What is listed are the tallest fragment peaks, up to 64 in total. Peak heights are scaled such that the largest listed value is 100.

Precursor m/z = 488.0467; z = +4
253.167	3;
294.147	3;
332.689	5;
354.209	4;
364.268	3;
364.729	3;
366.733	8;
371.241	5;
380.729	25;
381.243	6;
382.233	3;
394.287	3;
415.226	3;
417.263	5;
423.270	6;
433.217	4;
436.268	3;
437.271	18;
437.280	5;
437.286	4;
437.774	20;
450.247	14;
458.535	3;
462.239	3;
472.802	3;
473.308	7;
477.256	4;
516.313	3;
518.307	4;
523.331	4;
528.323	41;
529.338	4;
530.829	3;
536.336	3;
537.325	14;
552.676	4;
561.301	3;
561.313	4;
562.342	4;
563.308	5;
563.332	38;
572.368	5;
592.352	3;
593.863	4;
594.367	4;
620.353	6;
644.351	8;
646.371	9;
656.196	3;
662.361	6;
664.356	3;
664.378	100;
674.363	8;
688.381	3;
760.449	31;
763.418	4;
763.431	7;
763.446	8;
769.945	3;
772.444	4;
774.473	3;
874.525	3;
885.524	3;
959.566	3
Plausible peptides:
* GLLKPGGHLVTLVTLRFQ - 90%
Modified residues: none; Theoretical neutral mass: 1948.1622 Da; Precursor mass error: -2.3 ppm; Cleavages seen: 8 of 17; Source protein: Indolethylamine N-methyltransferase (Inmt, P40936); Position in protein: 186-203
Matched peaks: 294.147 y2; 332.689 y5 2+; 371.241 internal-TLR; 380.729 b8 2+; 382.233 y6 2+; 394.287 b4-H2O; 417.263 internal-LRF; 433.217 y3-NH3; 437.271 b9 2+; 437.774 b9 2+ isotope; 450.247 y3; 518.307 internal-TLRF; 528.323 b11-H2O 2+; 537.325 b11 2+; 552.676 b16 3+; 561.313 internal-PGGHLV; 563.332 y4; 593.863 b12 2+; 594.367 b12 2+ isotope; 646.371 y5-H2O; 664.378 y5; 760.449 b8; 763.446 y6; 959.566 y8-H2O

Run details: The sample analysed here came from Mus musculus. Conditions of this sample: material: liver; extract: endogenous peptide extract. Enzyme field: none; sample not digested. Note that the instrument was timsTOF HT.